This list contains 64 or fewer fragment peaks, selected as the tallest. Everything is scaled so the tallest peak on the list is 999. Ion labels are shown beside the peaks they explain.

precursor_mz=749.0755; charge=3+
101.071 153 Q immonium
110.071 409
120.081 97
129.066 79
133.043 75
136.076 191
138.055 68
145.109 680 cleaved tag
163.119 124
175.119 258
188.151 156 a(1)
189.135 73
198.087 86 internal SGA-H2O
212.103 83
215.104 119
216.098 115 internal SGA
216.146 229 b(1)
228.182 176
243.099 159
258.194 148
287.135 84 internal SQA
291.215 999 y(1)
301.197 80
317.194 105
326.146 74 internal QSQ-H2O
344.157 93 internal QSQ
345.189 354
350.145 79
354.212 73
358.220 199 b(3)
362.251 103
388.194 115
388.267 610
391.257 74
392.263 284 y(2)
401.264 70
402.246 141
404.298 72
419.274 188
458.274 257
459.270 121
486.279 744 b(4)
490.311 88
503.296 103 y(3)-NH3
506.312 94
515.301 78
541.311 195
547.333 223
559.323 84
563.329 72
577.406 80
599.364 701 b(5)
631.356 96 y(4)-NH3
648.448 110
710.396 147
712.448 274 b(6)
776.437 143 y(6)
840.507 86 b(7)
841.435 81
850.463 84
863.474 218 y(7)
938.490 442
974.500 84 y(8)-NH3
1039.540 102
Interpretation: [+144.1021]-AAAQLLQSQAQQSGAQQTK[+144.1021]
Confidence in the match: 99%
Modified residues: an iTRAQ 4-plex tag on the N-terminus and an iTRAQ 4-plex tag on K19; Intensity explained: 47%; Cleavages seen: 10 of 18; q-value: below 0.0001; Protein: Septin-11 (Septin11, Q8C1B7); Protein positions: 400-418; Precursor neutral mass: 2244.205 Da

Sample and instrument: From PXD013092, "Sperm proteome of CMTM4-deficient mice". Taxon: Mus musculus. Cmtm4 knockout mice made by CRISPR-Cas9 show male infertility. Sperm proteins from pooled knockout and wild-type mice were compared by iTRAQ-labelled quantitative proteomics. Sample conditions: material: sperm; itraq mix: Cmtm4 knockout and wild type. Enzyme used for proteolysis: trypsin. Instrument | Q Exactive.